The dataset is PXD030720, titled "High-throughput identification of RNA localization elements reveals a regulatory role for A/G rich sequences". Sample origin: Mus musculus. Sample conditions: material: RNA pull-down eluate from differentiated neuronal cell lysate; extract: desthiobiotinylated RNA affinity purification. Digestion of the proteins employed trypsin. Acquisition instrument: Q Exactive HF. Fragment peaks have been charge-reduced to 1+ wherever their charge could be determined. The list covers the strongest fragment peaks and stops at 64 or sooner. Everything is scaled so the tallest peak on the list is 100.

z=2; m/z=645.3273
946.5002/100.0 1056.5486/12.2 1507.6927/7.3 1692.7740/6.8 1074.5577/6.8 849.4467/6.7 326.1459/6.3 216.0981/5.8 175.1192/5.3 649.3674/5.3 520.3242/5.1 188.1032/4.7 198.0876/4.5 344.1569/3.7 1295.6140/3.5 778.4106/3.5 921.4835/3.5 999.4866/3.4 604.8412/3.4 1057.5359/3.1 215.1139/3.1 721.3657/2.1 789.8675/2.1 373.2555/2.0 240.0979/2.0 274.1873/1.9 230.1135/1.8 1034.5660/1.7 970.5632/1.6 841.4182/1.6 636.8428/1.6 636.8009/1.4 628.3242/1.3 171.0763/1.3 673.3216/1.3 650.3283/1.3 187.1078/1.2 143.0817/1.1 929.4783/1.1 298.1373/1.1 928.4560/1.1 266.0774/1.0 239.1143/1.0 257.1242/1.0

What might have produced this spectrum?
NTQPAEEFVVR [high]

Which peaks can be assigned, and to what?
y8 (946.5002), y9-H2O (1056.5486), y9 (1074.5577), y7 (849.4467), b3-H2O (326.1459), b2 (216.0981), y1 (175.1192), y5 (649.3674), y4 (520.3242), a2 (188.1032), b2-H2O (198.0876), b3 (344.1569), y6 (778.4106), y9-NH3 (1057.5359), y3 (373.2555), y2 (274.1873), internal TQ (230.1135), internal PAEEFV (673.3216), y8-NH3 (929.4783), internal PAE (298.1373)

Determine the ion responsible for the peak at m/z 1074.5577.
The m/z 1074.5577 peak is y9, meaning the last 9 residues (QPAEEFVVR), charge 1+.

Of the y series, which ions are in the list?
y1, y2, y3, y4, y5, y6, y7, y8 and y9.